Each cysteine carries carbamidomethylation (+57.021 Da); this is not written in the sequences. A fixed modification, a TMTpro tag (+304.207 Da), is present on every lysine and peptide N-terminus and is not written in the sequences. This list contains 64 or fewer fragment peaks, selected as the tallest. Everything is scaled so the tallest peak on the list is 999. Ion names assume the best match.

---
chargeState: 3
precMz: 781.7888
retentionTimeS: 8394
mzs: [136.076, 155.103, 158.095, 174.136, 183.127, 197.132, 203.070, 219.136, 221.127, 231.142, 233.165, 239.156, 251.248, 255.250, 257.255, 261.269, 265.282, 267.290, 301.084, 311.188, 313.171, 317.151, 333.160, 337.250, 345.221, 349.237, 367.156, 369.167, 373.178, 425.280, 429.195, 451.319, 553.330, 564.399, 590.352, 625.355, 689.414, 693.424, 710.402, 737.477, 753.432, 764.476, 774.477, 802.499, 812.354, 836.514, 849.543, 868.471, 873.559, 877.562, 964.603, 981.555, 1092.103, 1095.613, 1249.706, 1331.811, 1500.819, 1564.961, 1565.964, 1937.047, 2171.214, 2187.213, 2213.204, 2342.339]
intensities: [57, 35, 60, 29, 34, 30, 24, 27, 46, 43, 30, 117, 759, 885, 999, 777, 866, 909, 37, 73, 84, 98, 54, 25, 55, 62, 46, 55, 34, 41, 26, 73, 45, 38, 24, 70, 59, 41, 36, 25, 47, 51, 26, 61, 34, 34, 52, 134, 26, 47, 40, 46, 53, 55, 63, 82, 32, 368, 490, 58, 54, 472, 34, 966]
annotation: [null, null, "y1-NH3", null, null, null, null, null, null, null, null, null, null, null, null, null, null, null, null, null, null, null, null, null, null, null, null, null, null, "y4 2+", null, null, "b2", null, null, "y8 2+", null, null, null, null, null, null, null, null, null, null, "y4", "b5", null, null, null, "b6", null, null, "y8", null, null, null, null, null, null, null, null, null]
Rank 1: TFISDLLPSTDKELR
Confidence: strong
Lower-ranked matches: none in contention
Formula: C93[13C]14H177N21[15N]4O32
Precursor error: +4.4 ppm
Explained intensity: 5%
Bonds covered: 5 of 14
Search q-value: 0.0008
Neutral mass: 2342.345 Da
Order not shown by the fragments: T1-F2, I3-D5, P8-D11, K12-R15

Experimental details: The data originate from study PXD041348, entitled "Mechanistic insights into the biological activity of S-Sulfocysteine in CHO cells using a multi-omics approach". The biological source of the sample is Cricetulus griseus. Sample conditions: run type: fraction series; strain: CHO-K1 GS; material: cells; extract: tryptic peptides, high pH reversed-phase fraction; fraction: fraction 3. The peptides result from digestion with trypsin. The experiment used timsTOF Pro as its mass spectrometer.